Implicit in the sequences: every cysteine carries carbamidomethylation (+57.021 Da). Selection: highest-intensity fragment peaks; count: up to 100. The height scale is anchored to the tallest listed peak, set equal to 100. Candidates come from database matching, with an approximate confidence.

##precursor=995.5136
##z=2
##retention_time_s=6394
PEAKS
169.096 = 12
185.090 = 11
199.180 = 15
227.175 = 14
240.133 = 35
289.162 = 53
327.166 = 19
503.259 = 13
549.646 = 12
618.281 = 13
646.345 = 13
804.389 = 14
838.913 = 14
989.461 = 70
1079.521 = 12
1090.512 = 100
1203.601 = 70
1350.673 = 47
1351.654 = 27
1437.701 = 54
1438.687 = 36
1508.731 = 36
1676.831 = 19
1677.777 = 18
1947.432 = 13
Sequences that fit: {"LLSPAASFITGQSVDVDGGR": "99%"}
Calculated mass: 1989.0167 Da | Explained intensity: 81% | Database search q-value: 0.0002 | Residues the ladder does not order: P4-A5, G11-Q12, S13-V14, V16-D17, G18-R20
Assigned peaks: 169.096 -> int(PA), 199.180 -> a2, 227.175 -> b2, 240.133 -> int(PAA), 289.162 -> y3, 327.166 -> int(SPAA), 503.259 -> y5, 618.281 -> y6, 804.389 -> y8, 838.913 -> y17^2, 989.461 -> y10, 1090.512 -> y11, 1203.601 -> y12, 1350.673 -> y13, 1437.701 -> y14, 1508.731 -> y15, 1676.831 -> y17

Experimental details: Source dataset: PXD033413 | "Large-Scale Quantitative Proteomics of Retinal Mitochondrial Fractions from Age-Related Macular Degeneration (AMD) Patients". The sample was obtained from Homo sapiens. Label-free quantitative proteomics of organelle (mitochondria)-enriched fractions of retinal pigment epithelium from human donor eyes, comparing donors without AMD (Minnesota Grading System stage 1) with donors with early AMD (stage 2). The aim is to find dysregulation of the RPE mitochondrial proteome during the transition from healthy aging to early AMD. Sample details: material: retinal pigment epithelium, organelle-enriched fraction; clinical group: early AMD (Minnesota Grading System stage 2). The peptides come from proteins digested with trypsin. Recorded on Orbitrap Fusion Lumos.